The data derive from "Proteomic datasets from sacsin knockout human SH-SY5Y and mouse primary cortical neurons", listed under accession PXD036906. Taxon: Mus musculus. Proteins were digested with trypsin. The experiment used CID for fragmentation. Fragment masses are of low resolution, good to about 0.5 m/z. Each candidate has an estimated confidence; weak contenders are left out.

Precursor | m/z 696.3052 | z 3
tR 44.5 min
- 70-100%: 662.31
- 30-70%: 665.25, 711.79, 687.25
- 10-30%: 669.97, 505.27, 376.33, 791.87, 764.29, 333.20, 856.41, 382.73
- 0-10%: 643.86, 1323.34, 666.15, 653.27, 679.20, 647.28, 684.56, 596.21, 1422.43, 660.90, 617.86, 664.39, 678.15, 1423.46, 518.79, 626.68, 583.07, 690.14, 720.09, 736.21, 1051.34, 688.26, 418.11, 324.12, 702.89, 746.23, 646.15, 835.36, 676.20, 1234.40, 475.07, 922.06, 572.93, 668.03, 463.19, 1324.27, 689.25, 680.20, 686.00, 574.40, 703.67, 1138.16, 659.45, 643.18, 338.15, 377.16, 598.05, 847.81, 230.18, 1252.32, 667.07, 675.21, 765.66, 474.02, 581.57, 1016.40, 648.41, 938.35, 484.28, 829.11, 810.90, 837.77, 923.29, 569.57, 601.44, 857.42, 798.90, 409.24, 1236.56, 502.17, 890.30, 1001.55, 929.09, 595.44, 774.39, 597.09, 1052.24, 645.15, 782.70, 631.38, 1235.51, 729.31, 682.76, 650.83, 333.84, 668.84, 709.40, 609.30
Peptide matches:
#1 NPSNC[Carbamidomethyl]YGEESNAVC[Carbamidomethyl]EK[TMT6plex] | 0.99
Molecular formula: C81[13C]4H132N23[15N]O33S2 | Precursor mass error: +0.1 ppm | Matched intensity: 64% | Cleavages seen: 7 of 15 | From protein: Alpha-2-macroglobulin (A2M, Q7SIH1) | Location: 274-289 | Species: Bos taurus | Residues the ladder does not order: N1-Y6, G7-E9, S10-N11
Peak annotations: y3²⁺ 333.20; y1 376.33; y1 iso1 377.16; y4²⁺ 382.73; y5²⁺ 418.11; y2 505.27; y7²⁺ 518.79; b11²⁺ 626.68; y3-H2O 647.28; y3-H2O iso1 648.41; b12-H2O²⁺ 653.27; b12²⁺ 662.31; y3 665.25; y3 iso1 666.15; y10²⁺ 676.20; b13²⁺ 711.79; b6 736.21; y4-H2O 746.23; y4 764.29; b14²⁺ 791.87; y5 835.36; b15²⁺ 856.41; b9 1051.34; b9 iso1 1052.24; b11-H2O 1234.40; b11-H2O iso1 1235.51; b11 1252.32; b12 1323.34; b12 iso1 1324.27; b13 1422.43; b13 iso1 1423.46